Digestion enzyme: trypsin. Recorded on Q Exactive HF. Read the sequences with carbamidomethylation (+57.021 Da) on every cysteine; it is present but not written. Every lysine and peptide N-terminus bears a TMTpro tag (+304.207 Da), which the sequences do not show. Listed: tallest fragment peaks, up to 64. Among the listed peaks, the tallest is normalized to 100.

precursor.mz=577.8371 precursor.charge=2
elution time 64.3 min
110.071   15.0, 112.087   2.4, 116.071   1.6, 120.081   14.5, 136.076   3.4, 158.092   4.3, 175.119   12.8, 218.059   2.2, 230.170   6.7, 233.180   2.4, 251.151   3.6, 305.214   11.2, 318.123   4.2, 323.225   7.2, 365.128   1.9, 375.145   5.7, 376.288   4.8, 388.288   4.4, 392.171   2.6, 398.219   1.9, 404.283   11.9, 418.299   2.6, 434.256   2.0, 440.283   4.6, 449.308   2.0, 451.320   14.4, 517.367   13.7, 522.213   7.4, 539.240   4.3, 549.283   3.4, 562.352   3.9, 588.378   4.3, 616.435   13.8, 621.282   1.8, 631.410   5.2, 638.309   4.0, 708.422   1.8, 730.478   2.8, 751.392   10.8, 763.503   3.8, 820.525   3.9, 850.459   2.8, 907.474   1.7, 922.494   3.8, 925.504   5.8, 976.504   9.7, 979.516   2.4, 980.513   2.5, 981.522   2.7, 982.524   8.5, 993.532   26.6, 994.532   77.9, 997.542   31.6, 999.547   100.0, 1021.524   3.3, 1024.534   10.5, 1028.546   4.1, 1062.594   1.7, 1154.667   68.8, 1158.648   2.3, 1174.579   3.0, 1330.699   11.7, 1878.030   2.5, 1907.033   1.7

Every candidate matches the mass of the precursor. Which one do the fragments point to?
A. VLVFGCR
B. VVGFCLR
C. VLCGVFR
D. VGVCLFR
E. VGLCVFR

Selected: A, VLVFGCR.

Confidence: almost certain, 99%
What each peak is: y1 +R 175.12, y3 +GC 392.17, y4 +F 539.24, y5 +V 638.31, y6 +L 751.39, b1 +V 404.28, b2 +L 517.37, b3 +V 616.44, b4 +F 763.50, b5 +G 820.53, y1-NH3 158.09, y2-NH3 318.12, y3-NH3 375.15, y4-NH3 522.21, y5-NH3 621.28, a1 376.29, parent 1154.67, internal FGC 365.13, imm. R-NH3 112.09, imm. F 120.08, whole tag 305.21